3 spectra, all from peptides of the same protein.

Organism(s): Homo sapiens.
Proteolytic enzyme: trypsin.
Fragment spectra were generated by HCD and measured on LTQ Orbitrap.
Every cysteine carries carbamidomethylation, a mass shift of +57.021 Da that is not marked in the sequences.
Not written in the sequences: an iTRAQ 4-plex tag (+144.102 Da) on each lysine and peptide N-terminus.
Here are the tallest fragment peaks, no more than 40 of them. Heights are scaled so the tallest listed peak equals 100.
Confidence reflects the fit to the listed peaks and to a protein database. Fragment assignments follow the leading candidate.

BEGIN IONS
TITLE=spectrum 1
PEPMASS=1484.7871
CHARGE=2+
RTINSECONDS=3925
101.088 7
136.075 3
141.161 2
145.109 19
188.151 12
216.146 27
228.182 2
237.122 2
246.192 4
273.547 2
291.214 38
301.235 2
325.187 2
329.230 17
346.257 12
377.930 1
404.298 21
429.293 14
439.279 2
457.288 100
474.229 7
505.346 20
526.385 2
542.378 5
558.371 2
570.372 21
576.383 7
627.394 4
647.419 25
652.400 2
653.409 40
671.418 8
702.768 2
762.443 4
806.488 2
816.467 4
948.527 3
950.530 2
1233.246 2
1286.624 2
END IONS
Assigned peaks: y1 +K = 291.214, y2 +L = 404.298, y3 +T = 505.346, y4 +A = 576.383, y5 +A = 647.419, y6 +D = 762.443, b1 +A = 216.146, b2 +I = 329.230, b3 +Q = 457.288, b4 +L = 570.372, b5 +T = 671.418, b7 +YN = 948.527, y4-H2O = 558.371, b3-H2O = 439.279, b5-H2O = 653.409, b6-H2O = 816.467, a1 = 188.151, a2 = 301.235, a3 = 429.293, a4 = 542.378, imm Y = 136.075, tag ion = 145.109
Proposed sequence: AIQLTYNPDESSKPNM[+15.9949]IDAATLK
Match confidence: almost certain, 99%

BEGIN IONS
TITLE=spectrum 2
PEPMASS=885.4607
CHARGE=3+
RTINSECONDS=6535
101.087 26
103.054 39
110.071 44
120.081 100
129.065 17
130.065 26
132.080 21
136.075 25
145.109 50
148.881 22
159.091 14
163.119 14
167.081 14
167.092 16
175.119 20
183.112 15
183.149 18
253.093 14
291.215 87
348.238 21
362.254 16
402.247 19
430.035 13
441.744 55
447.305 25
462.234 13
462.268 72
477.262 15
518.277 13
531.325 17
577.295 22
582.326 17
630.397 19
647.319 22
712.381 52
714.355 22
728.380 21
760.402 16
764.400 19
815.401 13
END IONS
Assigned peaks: y1 +R = 175.119, y4 +SSI = 462.268, y5 +D = 577.295, y6 +H = 714.355, y7 +T = 815.401, b3 +MLE = 518.277, b4 +E = 647.319, b5 +I = 760.402, b7++ +MK = 582.326, b9++ +YE = 728.380, imm H = 110.071, imm Y = 136.075, tag ion = 145.109
Proposed sequence: MLEEIMKYEASILTHDSSIR
Match confidence: almost certain, 99%

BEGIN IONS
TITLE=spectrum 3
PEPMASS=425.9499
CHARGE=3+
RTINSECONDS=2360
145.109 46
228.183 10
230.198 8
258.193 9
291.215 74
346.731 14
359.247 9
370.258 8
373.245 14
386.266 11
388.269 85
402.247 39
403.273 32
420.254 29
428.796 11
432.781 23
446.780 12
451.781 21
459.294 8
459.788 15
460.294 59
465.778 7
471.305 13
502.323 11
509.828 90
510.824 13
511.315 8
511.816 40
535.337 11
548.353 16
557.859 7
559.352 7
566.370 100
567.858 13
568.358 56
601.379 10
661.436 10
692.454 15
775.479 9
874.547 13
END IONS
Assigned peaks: y1 +K = 291.215, y2 +E = 420.254, y3 +K = 692.454, y3++ = 346.731, y4++ +L = 403.273, y5++ +N = 460.294, y6++ +V = 509.828, b1 +I = 258.193, b3 +VN = 471.305, b5++ +LK = 428.796, y2-H2O = 402.247, y5-NH3++ = 451.781, a1 = 230.198, tag ion = 145.109
Proposed sequence: IVNLKEK
Match confidence: almost certain, 99%

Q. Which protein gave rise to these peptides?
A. Fibrinogen gamma chain (FGG, P02679).

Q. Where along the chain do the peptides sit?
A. AIQLTYNPDESSKPNMIDAATLK (89-111), MLEEIMKYEASILTHDSSIR (115-134), IVNLKEK (147-153).

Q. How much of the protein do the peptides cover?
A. Coverage by residue: 50 of 453 (11%).